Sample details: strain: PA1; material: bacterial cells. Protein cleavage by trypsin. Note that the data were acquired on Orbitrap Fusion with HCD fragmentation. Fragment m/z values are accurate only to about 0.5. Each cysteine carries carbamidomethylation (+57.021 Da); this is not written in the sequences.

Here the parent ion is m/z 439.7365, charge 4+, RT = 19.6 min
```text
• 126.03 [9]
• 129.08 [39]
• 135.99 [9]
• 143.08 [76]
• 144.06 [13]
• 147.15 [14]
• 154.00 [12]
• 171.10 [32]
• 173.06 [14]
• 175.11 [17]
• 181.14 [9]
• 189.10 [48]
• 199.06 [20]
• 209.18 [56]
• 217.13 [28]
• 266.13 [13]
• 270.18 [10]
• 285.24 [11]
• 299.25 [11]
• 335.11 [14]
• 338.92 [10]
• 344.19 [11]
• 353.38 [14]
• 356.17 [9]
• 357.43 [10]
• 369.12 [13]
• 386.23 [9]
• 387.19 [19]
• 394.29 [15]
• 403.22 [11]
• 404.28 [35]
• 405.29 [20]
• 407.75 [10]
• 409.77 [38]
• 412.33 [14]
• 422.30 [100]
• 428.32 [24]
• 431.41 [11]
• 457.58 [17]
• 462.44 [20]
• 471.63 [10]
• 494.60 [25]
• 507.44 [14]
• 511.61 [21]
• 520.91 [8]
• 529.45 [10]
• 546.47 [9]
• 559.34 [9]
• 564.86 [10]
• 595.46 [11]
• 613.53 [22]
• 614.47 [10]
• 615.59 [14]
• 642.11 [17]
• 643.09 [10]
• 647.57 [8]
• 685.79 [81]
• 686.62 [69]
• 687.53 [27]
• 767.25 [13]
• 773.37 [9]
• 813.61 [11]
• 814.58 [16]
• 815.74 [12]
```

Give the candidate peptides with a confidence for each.
AVSESGPDAKKPTALER
Confidence: very high, 99%

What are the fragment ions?
a2 143.08
b2 171.10
y1 175.11
y3^2 209.18
b4 387.19
b9^2 or y7^2 407.75
y9^2 507.44
y10^2 564.86
y11^2 613.53
y12^2 642.11
y13^2 685.79
y7 814.58